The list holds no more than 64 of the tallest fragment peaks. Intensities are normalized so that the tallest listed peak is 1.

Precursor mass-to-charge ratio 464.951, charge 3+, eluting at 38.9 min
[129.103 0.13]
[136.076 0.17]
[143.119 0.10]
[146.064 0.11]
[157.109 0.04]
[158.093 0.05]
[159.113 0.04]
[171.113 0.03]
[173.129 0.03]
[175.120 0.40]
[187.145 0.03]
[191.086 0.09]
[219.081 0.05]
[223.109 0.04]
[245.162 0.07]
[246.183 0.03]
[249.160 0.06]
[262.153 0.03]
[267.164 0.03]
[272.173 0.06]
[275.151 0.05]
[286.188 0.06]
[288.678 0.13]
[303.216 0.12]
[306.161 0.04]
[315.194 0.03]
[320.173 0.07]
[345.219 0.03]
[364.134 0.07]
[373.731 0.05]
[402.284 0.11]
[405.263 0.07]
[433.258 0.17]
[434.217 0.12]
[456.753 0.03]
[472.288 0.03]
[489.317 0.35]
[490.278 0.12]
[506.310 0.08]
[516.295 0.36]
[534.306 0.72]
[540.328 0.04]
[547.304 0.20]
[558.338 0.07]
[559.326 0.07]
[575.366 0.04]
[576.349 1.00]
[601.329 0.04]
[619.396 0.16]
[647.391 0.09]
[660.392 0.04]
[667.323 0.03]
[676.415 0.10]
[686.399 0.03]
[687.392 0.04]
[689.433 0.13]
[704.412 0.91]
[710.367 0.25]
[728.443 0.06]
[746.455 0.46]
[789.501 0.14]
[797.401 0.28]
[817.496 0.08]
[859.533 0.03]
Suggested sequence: RYLTIGLSSVKR, confident
Explained intensity: 76%
Bonds covered: 10 of 11
Protein match: Alpha-1,3-mannosyl-glycoprotein 4-beta-N-acetylglucosaminyltransferase C (MGAT4C, Q9UBM8)
Neutral mass: 1391.831 Da
Stretches of unproven order: R1-Y2
Fragment annotation:
  175.120 y1 +R
  303.216 y2 +K
  402.284 y3 +V
  489.317 y4 +S
  245.162 y4^2
  576.349 y5 +S
  288.678 y5^2
  689.433 y6 +L
  345.219 y6^2
  746.455 y7 +G
  373.731 y7^2
  859.533 y8 +I
  320.173 b2 +RY
  433.258 b3 +L
  534.306 b4 +T
  647.391 b5 +I
  704.412 b6 +G
  817.496 b7 +L
  157.109 y1-18
  158.093 y1-17
  286.188 y2-17
  472.288 y4-17
  558.338 y5-18
  559.326 y5-17
  728.443 y7-18
  516.295 b4-18
  315.194 b5-18^2
  686.399 b6-18
  687.392 b6-17
  405.263 a3
  506.310 a4
  619.396 a5
  676.415 a6
  789.501 a7
  143.119 int IG-28
  171.113 int IG
  136.076 imm. Y

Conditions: The sample material stems from Homo sapiens. Proteins were subjected to digestion with trypsin. The fragmentation method was HCD.